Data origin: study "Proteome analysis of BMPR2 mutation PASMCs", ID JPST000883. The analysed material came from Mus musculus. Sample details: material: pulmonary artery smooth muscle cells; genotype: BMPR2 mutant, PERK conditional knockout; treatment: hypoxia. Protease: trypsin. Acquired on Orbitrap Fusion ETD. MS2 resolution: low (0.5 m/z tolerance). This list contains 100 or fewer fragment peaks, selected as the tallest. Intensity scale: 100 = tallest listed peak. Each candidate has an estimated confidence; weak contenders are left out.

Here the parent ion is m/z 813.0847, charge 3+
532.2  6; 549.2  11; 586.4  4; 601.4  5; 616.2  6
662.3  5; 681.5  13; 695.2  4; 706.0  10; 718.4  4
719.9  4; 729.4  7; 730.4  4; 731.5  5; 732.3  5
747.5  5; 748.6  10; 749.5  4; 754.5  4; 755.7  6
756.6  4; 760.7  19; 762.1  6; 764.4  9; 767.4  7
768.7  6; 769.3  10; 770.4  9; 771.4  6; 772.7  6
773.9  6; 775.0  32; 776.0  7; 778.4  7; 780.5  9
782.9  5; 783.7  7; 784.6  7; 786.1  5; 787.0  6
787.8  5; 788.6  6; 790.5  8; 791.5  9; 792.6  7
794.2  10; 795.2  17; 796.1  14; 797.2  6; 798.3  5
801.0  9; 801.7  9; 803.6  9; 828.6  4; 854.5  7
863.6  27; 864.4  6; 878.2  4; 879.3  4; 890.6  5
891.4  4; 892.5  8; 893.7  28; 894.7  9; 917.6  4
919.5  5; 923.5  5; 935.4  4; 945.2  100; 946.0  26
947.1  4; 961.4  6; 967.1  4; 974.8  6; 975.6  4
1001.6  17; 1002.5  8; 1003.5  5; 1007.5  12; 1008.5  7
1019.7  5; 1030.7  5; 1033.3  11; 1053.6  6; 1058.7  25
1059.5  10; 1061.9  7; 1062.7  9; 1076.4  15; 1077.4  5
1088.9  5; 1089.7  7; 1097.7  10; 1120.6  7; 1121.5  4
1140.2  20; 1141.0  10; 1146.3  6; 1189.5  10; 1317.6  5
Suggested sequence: DQAPYRTEDIQLDYKNNILK, probability 0.99
Modified residues: none
Formula: C107H169N29O36
Calculated mass: 2436.2285 Da
Mass error: +1.5 ppm
Backbone bonds with an ion: 12 of 19
Source protein: Matrix remodeling-associated protein 8 (Mxra8, Q9DBV4)
Protein positions: 396-415
Precursor neutral mass: 2436.232 Da
Ions assigned:
y(5)	601.4
y(6)	729.4
y(7)	892.5
y(8)	1007.5
y(9)	1120.6
y(11)²⁺	681.5
y(13)²⁺	803.6
y(18)²⁺	1097.7
y(19)³⁺	775.0
b(8)	961.4
b(9)	1076.4
b(10)	1189.5
b(11)	1317.6
b(17)²⁺	1033.3
b(13)-H2O²⁺ or b(19)³⁺	764.4
y(6) 13C	730.4
y(8) 13C	1008.5
b(9) 13C	1077.4
y(9) 13C	1121.5